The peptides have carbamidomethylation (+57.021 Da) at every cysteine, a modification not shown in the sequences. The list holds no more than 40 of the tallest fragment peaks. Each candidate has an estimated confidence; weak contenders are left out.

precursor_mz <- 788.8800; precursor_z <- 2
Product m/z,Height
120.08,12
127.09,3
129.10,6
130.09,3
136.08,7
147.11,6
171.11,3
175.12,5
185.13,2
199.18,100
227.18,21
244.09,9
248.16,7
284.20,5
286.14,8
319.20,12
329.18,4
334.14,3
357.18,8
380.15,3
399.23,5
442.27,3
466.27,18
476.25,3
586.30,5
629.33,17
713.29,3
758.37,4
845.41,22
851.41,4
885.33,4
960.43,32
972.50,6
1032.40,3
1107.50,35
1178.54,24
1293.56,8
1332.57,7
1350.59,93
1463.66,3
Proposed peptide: LIGDAFDSEYFATK [secure]
Mods: none; Chemical formula: C73H105N15O24; Monoisotopic mass: 1575.7457 Da; Share of listed intensity explained: 91%; Cleavages seen: 12 of 13; Protein match: Glycerol kinase (glpK, A0A7H8UCQ5)
Peak annotations: 199.18 = a2 | 1350.59 = y12 | 1107.50 = y9 | 960.43 = y8 | 1178.54 = y10 | 845.41 = y7 | 227.18 = b2 | 466.27 = y4 | 629.33 = y5 | 319.20 = y3 | 120.08 = immonium F | 244.09 = int GDA | 357.18 = int IGDA | 286.14 = int IGD | 1293.56 = y11 | 136.08 = immonium Y | 1332.57 = y12-H2O | 248.16 = y2 | 129.10 = y1-H2O | 147.11 = y1 | 399.23 = b4 | 284.20 = b3 | 758.37 = y6 | 171.11 = int IG | 334.14 = int DAF | 130.09 = y1-NH3 | 380.15 = int SEY

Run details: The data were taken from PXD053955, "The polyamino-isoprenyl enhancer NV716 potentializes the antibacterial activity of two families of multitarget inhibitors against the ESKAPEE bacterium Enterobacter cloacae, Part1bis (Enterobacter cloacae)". The analysed material came from Enterobacter cloacae. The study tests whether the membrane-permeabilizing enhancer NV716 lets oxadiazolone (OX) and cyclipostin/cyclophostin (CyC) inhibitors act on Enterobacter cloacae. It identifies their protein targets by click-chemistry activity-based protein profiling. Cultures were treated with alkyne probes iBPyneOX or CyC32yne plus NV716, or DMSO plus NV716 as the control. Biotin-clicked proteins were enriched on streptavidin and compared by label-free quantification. Sample conditions: strain: ATCC 23355; material: cell lysate; extract: streptavidin enrichment of click-labelled proteins. Digestion of the proteins employed trypsin. Acquisition instrument: Q Exactive Plus. The peak lists were processed by MaxQuant, which moves fragments of known charge to their 1+ m/z.